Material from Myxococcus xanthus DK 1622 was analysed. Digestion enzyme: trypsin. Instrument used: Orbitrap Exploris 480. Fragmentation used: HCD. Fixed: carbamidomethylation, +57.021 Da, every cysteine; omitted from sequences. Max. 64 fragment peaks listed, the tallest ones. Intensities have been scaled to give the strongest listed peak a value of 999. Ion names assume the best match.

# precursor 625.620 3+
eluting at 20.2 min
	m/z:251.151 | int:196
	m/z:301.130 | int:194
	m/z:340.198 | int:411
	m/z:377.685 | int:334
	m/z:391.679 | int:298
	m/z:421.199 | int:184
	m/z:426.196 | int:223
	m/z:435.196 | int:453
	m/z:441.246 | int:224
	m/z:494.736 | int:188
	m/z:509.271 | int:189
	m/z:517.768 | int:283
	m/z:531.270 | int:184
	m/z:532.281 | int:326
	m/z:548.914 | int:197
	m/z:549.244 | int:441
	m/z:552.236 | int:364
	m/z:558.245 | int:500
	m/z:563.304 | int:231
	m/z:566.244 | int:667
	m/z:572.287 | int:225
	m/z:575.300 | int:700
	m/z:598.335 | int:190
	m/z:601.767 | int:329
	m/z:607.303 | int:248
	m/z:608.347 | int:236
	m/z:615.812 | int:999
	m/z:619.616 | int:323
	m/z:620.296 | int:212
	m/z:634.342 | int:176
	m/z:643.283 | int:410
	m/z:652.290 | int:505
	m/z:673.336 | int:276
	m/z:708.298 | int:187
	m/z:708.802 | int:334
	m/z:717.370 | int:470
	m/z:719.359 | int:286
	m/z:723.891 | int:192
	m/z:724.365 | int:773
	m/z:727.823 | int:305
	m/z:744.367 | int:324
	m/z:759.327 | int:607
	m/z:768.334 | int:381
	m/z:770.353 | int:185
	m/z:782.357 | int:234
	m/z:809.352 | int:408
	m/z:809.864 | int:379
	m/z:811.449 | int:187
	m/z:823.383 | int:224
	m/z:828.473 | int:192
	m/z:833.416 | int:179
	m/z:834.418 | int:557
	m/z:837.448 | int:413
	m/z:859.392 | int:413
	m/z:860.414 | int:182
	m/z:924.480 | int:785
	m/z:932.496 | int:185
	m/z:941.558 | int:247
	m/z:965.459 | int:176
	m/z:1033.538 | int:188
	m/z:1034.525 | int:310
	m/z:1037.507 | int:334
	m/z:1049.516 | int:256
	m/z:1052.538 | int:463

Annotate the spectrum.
{"340.198": "y3 +HIA", "441.246": "y4 +T", "572.287": "y5 +M", "673.336": "y6 +T", "744.367": "y7 +A", "859.392": "y8 +D", "727.823": "y13²⁺", "809.352": "y14²⁺ +Y", "782.357": "b7", "391.679": "b7²⁺", "435.196": "b8²⁺ +S", "566.244": "b10²⁺ +FD", "601.767": "b11²⁺ +A", "652.290": "b12²⁺ +T", "768.334": "b14²⁺ +MT", "421.199": "y8-H2O²⁺", "494.736": "y9-H2O²⁺", "426.196": "b8-H2O²⁺", "643.283": "b12-H2O²⁺", "708.802": "b13-H2O²⁺", "759.327": "b14-H2O²⁺", "619.616": "parent-H2O³⁺"}

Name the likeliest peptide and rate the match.
GSIYHSHSFDATMTHIA - 0.99

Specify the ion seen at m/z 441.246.
That peak, m/z 441.246, is y4: the last 4 residues (THIA), charge 1+.